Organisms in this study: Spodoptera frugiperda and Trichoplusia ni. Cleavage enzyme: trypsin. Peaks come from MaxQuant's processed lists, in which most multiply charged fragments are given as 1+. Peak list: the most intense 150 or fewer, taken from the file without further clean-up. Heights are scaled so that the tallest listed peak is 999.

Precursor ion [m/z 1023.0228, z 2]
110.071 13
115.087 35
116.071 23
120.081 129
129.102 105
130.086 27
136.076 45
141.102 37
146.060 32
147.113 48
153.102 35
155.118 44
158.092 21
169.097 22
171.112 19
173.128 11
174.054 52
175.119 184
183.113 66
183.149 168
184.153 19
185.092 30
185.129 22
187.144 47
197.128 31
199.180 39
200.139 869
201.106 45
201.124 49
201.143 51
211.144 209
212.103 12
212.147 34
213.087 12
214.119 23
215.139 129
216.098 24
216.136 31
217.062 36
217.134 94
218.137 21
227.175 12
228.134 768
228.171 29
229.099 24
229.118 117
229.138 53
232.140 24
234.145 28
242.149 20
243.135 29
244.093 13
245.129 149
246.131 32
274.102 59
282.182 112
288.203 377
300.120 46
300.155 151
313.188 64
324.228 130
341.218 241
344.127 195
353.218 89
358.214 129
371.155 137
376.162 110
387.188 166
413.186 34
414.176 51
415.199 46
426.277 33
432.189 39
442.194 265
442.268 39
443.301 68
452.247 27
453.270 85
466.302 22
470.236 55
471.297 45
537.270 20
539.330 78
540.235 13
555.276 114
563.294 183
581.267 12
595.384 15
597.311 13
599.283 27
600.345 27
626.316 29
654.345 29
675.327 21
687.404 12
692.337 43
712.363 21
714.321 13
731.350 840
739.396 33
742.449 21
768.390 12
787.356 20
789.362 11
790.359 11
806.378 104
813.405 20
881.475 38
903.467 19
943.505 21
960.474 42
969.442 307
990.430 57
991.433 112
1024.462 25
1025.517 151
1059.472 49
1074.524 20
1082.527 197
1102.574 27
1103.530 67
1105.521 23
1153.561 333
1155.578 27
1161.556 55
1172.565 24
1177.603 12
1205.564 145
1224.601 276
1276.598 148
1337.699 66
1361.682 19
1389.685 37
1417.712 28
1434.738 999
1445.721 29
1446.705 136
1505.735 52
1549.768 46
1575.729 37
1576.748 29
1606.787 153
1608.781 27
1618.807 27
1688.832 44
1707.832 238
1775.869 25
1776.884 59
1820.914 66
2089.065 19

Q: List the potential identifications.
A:
  FPLLEGLATLGSDPAC(cam)DIR (99%)

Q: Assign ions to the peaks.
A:
120.081	imm F
158.092	y1-NH3
175.119	y1
217.134	a2
218.137	a2 isotope
245.129	b2
246.131	b2 isotope
288.203	y2
358.214	b3
443.301	a4
471.297	b4
600.345	b5
714.321	y6-NH3
731.350	y6
990.430	y9
1103.530	y10
1445.721	y14

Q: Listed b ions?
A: b2, b3, b4 and b5.